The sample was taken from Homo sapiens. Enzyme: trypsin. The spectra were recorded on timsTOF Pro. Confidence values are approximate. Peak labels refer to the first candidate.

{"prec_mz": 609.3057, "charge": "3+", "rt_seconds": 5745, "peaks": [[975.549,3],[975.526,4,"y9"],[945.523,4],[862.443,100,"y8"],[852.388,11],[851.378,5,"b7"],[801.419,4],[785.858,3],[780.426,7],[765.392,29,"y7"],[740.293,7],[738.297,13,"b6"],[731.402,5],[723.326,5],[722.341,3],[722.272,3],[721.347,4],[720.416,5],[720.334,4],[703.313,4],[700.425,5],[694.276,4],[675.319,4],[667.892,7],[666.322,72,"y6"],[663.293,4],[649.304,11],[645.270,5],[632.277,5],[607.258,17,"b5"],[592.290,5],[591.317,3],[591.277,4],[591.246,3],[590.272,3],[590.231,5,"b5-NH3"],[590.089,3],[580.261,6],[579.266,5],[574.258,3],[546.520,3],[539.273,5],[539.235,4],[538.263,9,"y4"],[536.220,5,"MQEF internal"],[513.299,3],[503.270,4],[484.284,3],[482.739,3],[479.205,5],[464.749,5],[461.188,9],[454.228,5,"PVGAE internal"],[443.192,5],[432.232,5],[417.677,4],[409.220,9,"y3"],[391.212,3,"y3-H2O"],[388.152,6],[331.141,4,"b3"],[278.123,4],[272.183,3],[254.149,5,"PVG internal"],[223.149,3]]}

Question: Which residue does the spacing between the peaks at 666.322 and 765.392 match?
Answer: gap=99.070; residue=valine (V); residue mass=99.068

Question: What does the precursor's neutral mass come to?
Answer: The calculation (m/z − 1.00728) × 3 returns 1824.895 Da.

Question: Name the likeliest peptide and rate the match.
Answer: AMQEFMILPVGAESFR (prob. 0.99)

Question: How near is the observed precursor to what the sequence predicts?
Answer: Against the calculated m/z of 609.3040, the error is +2.7 ppm.

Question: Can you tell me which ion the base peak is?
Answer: m/z 862.443 is assigned as y8, that is, the last 8 residues (PVGAESFR), charge 1+.

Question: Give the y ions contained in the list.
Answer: y3, y4, y6, y7, y8 and y9.